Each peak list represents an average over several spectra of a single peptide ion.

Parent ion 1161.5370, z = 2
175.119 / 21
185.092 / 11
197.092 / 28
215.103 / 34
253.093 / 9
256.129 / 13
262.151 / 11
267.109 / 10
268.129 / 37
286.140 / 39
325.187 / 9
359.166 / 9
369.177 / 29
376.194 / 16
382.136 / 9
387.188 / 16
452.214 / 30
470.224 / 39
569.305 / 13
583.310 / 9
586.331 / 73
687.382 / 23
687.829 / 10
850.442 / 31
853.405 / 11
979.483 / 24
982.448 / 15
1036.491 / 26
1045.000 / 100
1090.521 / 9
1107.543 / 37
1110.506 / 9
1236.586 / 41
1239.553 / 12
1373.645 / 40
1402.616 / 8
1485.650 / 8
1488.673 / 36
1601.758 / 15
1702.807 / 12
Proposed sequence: M[Oxidation]QATATTLDHEQEYTPINSR
Certainty: 99%
Mods: oxidation on M1
Calculated monoisotopic mass: 2321.0594 Da
Intensity explained: 48%
Cleavages seen: 13 of 19
From protein: Inner membrane metabolite transport protein YhjE (yhjE, P37643)
Species: Escherichia coli
Residues the ladder does not order: M1-T6, P16-I17
Peak labels: 586.331: y5, 1236.586: y10, 1373.645: y11, 1107.543: y9, 1488.673: y12, 850.442: y7, 979.483: y8, 687.382: y6, 175.119: y1, 376.194: y3, 1601.758: y13, 569.305: y5-NH3, 1702.807: y14, 262.151: y2, 267.109: int. HE, 359.166: y3-NH3, 253.093: int. DH, 325.187: int. PIN, 1090.521: y9-NH3, 382.136: int. DHE

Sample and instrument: The origin of the sample is Escherichia coli. MS2 fragmentation method: HCD.